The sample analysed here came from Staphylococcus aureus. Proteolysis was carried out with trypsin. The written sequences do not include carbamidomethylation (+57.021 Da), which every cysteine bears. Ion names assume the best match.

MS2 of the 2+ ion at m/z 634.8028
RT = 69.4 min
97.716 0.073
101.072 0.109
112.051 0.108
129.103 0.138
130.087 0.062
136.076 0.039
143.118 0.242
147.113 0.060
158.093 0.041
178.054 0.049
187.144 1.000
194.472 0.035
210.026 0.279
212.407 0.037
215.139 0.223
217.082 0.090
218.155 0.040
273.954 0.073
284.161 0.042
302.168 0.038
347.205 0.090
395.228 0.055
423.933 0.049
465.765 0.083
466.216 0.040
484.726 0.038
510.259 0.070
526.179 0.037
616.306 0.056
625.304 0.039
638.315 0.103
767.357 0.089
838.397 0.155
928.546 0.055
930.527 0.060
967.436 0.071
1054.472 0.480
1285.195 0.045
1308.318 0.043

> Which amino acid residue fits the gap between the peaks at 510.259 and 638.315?
The gap equals 128.056 and corresponds to glutamine (Q), which has a residue mass of 128.059.

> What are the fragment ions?
101.072 -> immonium Q, 129.103 -> y1-H2O, 130.087 -> y1-NH3, 147.113 -> y1, 187.144 -> a2, 215.139 -> b2, 217.082 -> int SE, 284.161 -> b3-H2O, 302.168 -> b3, 395.228 -> y3, 510.259 -> y4, 638.315 -> y5, 767.357 -> y6, 838.397 -> y7, 967.436 -> y8, 1054.472 -> y9

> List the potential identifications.
TLSEAEQDTFK
Match confidence: almost certain, 99%

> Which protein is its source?
ribonucleoside-diphosphate reductase (nrdF, A0A6J9VCD0), residues 41 to 51 (other genes whose proteins hold it: 4).

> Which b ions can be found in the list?
b2 and b3.

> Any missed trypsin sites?
Missed cleavages: none.

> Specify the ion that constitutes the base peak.
The peak at m/z 187.144 is the ion a2, which here means the first 2 residues (TL), charge 1+, minus CO.